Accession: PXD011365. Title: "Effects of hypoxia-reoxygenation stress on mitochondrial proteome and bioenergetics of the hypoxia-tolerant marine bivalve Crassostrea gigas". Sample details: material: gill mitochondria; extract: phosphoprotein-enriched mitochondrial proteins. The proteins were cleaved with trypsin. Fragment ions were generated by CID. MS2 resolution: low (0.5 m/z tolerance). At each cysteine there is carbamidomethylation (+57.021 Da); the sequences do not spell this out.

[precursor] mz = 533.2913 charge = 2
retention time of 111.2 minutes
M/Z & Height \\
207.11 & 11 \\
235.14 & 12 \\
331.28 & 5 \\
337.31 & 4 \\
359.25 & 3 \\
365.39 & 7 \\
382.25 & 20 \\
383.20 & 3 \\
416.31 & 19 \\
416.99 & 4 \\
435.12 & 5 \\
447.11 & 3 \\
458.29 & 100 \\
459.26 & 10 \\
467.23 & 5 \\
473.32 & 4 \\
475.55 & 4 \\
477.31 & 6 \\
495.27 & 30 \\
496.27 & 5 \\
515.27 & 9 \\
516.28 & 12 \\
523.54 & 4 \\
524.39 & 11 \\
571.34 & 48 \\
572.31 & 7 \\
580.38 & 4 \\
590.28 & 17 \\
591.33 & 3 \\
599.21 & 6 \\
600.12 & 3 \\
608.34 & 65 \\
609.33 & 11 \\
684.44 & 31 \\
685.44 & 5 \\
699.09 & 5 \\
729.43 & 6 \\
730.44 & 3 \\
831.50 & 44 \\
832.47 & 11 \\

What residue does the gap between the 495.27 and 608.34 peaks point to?
The two peaks differ by 113.07; this matches leucine or isoleucine (L/I), residue mass 113.08.

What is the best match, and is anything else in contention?
SFFLLPGER (confidence 99%)

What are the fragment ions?
458.29 y4; 571.34 y5 +L; 684.44 y6 +L; 831.50 y7 +F; 416.31 y7 2+; 235.14 b2 +SF; 382.25 b3 +F; 495.27 b4 +L; 608.34 b5 +L; 477.31 b4-H2O; 590.28 b5-H2O; 207.11 a2; 580.38 a5; 524.39 p-H2O 2+; 383.20 b3 isotope; 459.26 y4 isotope; 496.27 b4 isotope; 572.31 y5 isotope; 591.33 b5-H2O isotope; 609.33 b5 isotope; 685.44 y6 isotope; 832.47 y7 isotope

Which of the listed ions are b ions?
b2, b3, b4 and b5.

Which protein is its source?
Major vault protein (CGI_10024475, K1QQR1), residues 309 to 317.